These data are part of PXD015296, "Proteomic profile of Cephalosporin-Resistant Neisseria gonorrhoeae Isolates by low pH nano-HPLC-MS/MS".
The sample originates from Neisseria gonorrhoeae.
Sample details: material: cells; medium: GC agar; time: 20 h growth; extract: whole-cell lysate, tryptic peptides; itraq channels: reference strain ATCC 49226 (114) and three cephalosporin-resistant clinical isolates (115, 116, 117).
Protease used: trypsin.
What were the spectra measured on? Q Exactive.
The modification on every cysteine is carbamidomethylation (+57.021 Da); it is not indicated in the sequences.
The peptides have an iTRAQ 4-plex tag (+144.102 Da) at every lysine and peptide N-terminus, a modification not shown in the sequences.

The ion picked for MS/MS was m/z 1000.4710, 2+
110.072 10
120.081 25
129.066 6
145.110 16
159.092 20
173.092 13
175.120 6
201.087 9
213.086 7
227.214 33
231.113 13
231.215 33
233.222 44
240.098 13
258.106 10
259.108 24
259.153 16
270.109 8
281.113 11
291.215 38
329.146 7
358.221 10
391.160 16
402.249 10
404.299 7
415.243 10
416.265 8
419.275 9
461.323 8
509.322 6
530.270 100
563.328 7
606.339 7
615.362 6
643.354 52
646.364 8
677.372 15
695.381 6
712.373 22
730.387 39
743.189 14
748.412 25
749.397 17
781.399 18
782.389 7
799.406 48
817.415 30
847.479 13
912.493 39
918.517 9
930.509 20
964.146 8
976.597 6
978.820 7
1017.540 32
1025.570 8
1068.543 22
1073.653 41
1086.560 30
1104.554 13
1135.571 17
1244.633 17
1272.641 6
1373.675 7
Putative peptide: NVGDLSSLSSWTAEQFD - high
Modified residues: only the fixed ones
Chemical formula: C84[13C]3H130N21[15N]O32
Calculated monoisotopic mass: 1998.9293 Da
Error: -0.9 ppm
Intensity explained: 50%
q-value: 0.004
Neutral mass: 1998.927 Da
Residues the ladder does not order: S10-Q15, F16-D17
What each peak is: Imm-F = 120.081 | tag ion = 145.110 | Imm-W = 159.092 | internal TA = 173.092 | internal AE = 201.087 | b1+ = 259.153 | y2+ = 281.113 | internal AEQ = 329.146 | b2+ = 358.221 | y3-H2O+ = 391.160 | b3+ = 415.243 | b4+ = 530.270 | a5+ = 615.362 | b5+ = 643.354 | b6-H2O+ = 712.373 | b6+ = 730.387 | b7-H2O+ = 799.406 | b7+ = 817.415 | b8-H2O+ = 912.493 | b8+ = 930.509 | b9+ = 1017.540 | b10-H2O+ = 1086.560 | b11-H2O+ = 1272.641 | b12-H2O+ = 1373.675